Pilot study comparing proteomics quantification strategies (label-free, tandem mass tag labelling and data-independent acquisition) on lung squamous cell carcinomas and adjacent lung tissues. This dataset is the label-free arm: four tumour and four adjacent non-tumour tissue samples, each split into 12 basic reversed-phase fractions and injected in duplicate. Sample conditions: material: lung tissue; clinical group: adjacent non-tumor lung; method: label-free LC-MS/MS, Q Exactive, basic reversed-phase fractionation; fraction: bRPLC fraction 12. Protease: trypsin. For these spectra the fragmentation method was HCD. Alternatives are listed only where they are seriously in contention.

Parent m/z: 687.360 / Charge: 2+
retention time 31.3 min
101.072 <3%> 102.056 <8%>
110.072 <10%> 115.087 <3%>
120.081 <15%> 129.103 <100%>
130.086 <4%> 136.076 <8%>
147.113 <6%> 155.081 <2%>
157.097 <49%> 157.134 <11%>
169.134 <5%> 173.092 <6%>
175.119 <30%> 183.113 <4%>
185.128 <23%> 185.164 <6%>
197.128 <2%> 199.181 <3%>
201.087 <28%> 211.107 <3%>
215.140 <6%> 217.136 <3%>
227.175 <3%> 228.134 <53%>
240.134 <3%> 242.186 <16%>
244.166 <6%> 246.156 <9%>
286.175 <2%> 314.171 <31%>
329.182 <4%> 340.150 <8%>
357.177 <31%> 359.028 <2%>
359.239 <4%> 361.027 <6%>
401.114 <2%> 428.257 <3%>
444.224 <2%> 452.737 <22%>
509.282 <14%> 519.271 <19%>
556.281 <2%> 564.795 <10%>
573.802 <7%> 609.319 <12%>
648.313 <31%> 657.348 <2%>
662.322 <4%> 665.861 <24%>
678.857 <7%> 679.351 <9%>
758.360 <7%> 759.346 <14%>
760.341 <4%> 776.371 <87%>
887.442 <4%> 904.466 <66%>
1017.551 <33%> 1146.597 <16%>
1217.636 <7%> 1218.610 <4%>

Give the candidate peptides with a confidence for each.
[Carbamyl]-LAELKQEC[Carbamidomethyl]LAR (0.90)

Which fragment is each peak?
101.072: imm(Q), 102.056: imm(E), 129.103: a1, 157.097: b1, 157.134: int(LA-28), 173.092: int(AE-28), 175.119: y1, 185.128: int(LA), 201.087: int(AE), 228.134: b2, 242.186: int(LK), 246.156: y2, 314.171: int(AEL), 329.182: a3, 357.177: b3, 359.239: y3, 444.224: y7-17^2, 452.737: y7^2, 509.282: y8^2, 519.271: y4, 556.281: b9-17^2, 564.795: b9^2, 573.802: y9^2, 609.319: y10^2, 648.313: y5, 678.857: parent-17^2, 758.360: y6-18, 759.346: y6-17, 776.371: y6, 887.442: y7-17, 904.466: y7, 1017.551: y8, 1146.597: y9, 1217.636: y10

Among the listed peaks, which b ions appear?
b1, b2, b3 and b9.

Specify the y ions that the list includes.
y1, y2, y3, y4, y5, y6, y7, y8, y9 and y10.

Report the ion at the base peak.
The peak at m/z 129.103 comes from a1, that is, the first residue (L), charge 1+, minus CO.

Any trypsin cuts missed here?
1, on the C-terminal side of K5.